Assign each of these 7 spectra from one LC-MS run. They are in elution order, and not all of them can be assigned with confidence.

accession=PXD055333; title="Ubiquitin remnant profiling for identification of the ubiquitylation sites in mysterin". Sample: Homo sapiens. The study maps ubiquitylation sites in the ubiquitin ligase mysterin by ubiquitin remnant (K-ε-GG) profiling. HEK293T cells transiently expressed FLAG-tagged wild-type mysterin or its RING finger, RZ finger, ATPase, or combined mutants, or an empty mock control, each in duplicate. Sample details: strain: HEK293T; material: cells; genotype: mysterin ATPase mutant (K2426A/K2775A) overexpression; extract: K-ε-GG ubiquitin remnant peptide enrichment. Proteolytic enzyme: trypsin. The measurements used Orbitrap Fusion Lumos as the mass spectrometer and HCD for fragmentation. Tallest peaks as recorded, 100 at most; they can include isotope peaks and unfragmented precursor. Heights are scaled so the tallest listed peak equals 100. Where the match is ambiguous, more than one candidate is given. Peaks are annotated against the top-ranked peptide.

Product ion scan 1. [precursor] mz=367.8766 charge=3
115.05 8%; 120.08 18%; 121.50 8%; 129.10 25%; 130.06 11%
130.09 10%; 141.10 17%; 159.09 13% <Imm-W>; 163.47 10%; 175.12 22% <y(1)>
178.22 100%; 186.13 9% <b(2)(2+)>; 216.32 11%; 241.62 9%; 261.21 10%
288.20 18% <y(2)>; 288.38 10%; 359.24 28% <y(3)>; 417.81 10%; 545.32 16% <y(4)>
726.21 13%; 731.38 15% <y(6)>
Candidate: KK(+114.04)ADWALR
Confidence: fairly high
Runners-up: K(+114.04)KADWALR [very low]
Calculated mass: 1100.6091 Da
Error: -1.0 ppm
Matched intensity: 31%
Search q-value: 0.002
Stretches of unproven order: K1-K2, A3-D4

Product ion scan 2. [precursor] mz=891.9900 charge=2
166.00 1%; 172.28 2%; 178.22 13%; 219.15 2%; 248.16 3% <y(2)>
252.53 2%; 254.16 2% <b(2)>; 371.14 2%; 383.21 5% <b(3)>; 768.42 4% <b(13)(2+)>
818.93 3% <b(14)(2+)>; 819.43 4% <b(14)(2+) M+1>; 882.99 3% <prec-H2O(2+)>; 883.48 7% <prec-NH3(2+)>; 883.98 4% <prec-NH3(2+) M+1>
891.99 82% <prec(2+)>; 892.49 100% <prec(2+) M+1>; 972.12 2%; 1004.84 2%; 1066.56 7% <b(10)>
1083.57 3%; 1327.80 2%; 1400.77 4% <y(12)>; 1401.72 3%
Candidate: RPEPPSTSTLK(+114.04)QVTK
Confidence: fairly high
Runners-up: n/a
Calculated mass: 1781.9636 Da
Error: +1.1 ppm
Matched intensity: 87%
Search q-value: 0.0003
Species: Homo sapiens
Stretches of unproven order: R1-P2, P4-L10, K11-V13

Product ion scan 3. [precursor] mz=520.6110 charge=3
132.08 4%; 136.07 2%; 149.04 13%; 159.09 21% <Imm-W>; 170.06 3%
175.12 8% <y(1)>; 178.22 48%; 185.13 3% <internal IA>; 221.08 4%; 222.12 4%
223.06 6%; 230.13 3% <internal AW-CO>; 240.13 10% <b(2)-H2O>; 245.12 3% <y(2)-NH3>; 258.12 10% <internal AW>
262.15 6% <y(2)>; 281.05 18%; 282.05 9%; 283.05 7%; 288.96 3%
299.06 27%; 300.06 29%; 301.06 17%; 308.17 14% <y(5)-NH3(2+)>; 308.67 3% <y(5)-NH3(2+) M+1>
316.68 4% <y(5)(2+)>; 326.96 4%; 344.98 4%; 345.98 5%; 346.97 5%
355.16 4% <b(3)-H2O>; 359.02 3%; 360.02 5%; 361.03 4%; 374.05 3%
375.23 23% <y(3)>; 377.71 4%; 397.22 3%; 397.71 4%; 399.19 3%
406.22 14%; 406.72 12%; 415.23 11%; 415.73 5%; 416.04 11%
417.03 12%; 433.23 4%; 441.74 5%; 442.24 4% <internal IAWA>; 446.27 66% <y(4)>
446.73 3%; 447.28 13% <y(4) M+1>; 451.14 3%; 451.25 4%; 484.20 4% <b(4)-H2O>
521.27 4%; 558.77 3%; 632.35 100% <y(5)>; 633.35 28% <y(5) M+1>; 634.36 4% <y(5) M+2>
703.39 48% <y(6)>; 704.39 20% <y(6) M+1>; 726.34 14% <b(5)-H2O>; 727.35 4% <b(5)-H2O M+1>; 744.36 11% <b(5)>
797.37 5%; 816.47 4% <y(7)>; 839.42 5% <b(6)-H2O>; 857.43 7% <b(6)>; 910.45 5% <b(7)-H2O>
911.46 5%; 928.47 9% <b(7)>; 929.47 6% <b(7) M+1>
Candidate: EKDEK(+114.04)IAWALSR
Confidence: high
Runners-up: n/a
Calculated mass: 1558.8104 Da
Error: +0.5 ppm
Matched intensity: 58%
Species: Homo sapiens
Stretches of unproven order: E1-K5

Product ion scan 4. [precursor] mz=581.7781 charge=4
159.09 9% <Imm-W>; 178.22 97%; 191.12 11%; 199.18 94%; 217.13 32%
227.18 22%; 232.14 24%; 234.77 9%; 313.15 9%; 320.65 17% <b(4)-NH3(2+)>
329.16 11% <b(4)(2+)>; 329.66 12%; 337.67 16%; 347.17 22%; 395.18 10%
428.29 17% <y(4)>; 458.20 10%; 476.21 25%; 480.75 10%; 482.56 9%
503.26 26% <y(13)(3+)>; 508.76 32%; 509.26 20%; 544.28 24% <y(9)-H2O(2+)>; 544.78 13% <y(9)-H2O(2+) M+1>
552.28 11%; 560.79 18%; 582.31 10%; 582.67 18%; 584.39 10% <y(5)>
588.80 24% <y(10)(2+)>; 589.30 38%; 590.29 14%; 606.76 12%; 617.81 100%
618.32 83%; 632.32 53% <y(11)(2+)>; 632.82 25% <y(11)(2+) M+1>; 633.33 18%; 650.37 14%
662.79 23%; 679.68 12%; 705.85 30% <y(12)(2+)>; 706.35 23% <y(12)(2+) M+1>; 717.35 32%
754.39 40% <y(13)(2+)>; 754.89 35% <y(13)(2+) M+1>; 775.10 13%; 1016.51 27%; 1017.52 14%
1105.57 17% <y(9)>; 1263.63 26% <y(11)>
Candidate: WK(+114.04)NNC(+57.02)PFSADENYRPLAK
Confidence: fairly high
Runners-up: n/a
Calculated mass: 2323.0804 Da
Error: +1.2 ppm
Matched intensity: 30%
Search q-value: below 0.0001
Species: Homo sapiens
Stretches of unproven order: W1-N4, D10-Y13, P15-K18

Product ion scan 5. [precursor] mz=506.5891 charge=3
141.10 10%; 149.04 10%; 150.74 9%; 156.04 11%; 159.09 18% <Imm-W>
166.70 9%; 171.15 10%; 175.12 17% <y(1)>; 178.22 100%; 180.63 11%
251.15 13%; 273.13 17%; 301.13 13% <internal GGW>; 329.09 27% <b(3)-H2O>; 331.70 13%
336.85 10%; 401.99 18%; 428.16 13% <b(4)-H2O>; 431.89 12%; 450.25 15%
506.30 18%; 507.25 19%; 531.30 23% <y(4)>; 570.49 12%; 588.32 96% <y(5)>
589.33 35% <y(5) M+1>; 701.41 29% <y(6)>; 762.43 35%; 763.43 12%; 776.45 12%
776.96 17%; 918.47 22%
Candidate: EGC(+57.02)VEK(+114.04)IGGWLR
Confidence: fairly high
Runners-up: n/a
Calculated mass: 1516.7456 Da
Error: -0.1 ppm
Matched intensity: 39%
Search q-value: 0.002
Species: Homo sapiens
Stretches of unproven order: E1-K6, G9-L11

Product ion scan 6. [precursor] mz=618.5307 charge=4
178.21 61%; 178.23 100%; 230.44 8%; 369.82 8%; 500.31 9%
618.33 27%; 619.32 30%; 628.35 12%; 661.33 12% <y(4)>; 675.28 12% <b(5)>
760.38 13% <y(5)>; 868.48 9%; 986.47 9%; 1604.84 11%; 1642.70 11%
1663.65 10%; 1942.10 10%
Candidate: HDKYMADMDELFSQVDEK(+114.04)R
Confidence: low
Runners-up: n/a

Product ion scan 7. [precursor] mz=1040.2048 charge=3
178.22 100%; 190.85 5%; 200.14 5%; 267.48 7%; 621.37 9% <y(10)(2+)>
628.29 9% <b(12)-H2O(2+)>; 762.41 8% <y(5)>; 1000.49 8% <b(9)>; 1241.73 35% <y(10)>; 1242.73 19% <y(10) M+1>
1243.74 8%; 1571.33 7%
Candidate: KEEENASVIDSAELQAYPALVVEK(+114.04)MLK
Confidence: low
Runners-up: n/a